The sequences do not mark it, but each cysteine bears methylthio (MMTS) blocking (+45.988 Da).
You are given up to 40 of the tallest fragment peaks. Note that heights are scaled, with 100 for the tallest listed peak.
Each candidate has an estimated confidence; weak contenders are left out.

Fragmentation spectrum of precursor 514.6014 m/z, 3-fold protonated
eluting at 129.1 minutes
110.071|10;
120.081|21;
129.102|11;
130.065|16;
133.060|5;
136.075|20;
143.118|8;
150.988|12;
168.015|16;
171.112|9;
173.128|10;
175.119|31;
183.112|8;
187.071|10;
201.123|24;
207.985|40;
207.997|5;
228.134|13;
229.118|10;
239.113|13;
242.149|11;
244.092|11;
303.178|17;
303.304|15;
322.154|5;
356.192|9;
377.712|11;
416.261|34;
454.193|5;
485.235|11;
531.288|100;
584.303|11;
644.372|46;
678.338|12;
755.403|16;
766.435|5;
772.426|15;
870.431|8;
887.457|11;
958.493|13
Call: GGLQEVADQLDLQR
Certainty: 99%
Mods: none
Monoisotopic mass: 1540.7845 Da
Share of listed intensity explained: 65%
Neutral mass: 1540.782 Da
Ion assignments: 143.118 GL-CO internal, 171.112 GL internal, 175.119 y1, 187.071 AD internal, 201.123 EV-CO internal, 228.134 b3, 229.118 EV internal, 242.149 LQ internal, 244.092 DQ internal, 303.178 y2, 356.192 b4, 377.712 y6-H2O++, 416.261 y3, 485.235 b5, 531.288 y4, 584.303 b6, 644.372 y5, 755.403 y6-NH3, 772.426 y6, 870.431 y7-NH3, 887.457 y7, 958.493 y8

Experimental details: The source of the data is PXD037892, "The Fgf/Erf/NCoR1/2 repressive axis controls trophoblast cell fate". The sample was obtained from Mus musculus. Sample details: strain: TSGFP trophoblast stem cell line; material: trophoblast stem cells; genotype: Tbl1x-3xFlag overexpression; treatment: PD0325901; dose: 3 µM; extract: anti-FLAG co-immunoprecipitation of nuclear extract, on-bead digest; method: Q Exactive HF. Peptides were generated by digestion with trypsin. How were the ions fragmented? By HCD.